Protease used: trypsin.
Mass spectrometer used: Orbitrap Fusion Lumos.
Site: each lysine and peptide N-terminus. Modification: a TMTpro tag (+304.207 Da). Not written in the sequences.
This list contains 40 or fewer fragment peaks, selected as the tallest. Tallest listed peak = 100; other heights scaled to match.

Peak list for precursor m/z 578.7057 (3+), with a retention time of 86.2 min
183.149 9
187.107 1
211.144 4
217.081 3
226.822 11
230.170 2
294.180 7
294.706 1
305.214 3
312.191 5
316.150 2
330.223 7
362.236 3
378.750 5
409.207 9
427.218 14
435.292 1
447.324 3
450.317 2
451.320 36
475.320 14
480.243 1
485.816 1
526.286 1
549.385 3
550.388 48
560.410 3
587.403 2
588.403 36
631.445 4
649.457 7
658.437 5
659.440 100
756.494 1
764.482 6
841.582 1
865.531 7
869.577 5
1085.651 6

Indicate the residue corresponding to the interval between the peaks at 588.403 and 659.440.
Measured gap 71.037 versus residue mass 71.037: a match to alanine (A).

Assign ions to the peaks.
y1 +K: 451.320
y2 +V: 550.388
y3 +V: 649.457
y4 +D: 764.482
y5 +T: 865.531
b1 +G: 362.236
b2 +L: 475.320
b3 +L: 588.403
b4 +A: 659.440
b5 +P: 756.494
b6 +I: 869.577
b8 +TD: 1085.651
y3-H2O: 631.445
a2: 447.324
a3: 560.410
a6: 841.582
int. PI-CO: 183.149
int. PI: 211.144
int. TD: 217.081
int. PIT-H2O: 294.180
int. PIT: 312.191
int. TDV: 316.150
int. PITD: 427.218
int. PITDV: 526.286
intact tag: 305.214

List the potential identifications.
GLLAPITDVVK (99%)